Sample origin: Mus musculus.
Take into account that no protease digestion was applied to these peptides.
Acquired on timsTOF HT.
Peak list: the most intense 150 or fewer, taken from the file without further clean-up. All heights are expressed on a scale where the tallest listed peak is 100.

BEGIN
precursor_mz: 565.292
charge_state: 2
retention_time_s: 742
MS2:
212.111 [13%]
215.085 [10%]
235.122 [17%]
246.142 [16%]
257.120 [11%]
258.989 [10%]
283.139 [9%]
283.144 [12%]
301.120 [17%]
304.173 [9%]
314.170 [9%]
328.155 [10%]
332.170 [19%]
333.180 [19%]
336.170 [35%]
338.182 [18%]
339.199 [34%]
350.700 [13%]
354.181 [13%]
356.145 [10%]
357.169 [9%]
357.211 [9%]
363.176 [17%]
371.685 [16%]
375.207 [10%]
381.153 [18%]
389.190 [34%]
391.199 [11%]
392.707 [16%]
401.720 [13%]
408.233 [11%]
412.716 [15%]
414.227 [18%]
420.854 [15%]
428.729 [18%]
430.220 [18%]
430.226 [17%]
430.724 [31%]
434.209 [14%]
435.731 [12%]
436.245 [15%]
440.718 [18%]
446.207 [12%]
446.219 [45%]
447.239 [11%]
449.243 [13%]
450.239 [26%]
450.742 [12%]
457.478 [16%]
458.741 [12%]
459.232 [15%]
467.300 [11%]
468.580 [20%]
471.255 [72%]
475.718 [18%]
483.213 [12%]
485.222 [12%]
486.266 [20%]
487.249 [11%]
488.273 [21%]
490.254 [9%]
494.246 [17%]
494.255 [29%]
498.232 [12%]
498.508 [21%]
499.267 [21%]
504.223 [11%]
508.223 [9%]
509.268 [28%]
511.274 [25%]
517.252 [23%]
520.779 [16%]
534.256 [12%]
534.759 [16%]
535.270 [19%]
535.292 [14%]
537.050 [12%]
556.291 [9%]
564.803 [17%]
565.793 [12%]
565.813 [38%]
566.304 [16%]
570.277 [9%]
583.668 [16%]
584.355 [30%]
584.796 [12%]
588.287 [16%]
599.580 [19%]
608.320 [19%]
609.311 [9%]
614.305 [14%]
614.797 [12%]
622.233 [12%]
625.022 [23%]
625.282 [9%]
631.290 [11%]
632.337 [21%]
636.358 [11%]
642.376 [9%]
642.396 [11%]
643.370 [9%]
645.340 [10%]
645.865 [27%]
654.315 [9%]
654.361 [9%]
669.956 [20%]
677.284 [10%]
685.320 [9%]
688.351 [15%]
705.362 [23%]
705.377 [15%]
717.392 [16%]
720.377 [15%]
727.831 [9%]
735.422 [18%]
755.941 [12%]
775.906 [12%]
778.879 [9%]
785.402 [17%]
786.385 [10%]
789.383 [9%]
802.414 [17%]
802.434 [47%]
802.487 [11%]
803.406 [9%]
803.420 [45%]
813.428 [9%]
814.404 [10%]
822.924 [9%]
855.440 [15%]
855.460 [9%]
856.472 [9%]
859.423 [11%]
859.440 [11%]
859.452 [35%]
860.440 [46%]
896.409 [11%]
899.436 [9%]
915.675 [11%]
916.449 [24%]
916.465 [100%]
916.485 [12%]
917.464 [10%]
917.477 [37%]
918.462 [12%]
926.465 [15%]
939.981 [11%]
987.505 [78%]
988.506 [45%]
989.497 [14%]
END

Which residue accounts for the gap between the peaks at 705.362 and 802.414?
The residue mass of proline (P) is 97.053, which matches the gap of 97.052.

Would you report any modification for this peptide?
None to report.

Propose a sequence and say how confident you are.
AAAGGPPHPQLN
Confidence: 0.99

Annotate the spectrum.
y(2) = 246.142 | y(4) = 471.255 | y(5) = 608.320 | y(6) = 705.362 | y(7) = 802.414 | y(7)^2+ = 401.720 | y(8) = 859.452 | y(8)^2+ = 430.226 | y(9) = 916.465 | y(9)^2+ = 458.741 | y(10) = 987.505 | y(10)^2+ = 494.255 | b(11)^2+ = 499.267 | y(6)-NH3 = 688.351 | y(7)-NH3 = 785.402 | y(9)-NH3 = 899.436 | b(10)-NH3^2+ = 434.209 | b(11)-H2O^2+ = 490.254 | prec-H2O^2+ = 556.291 | internal AGGP = 283.139 | internal PPH = 332.170 | internal HPQ = 363.176 | y(9) isotope = 917.464 | y(10) isotope = 988.506

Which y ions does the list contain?
y2, y4, y5, y6, y7, y8, y9 and y10.

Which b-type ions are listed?
b11.

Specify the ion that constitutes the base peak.
The ion y(9) accounts for m/z 916.465: the last 9 residues (GGPPHPQLN), charge 1+.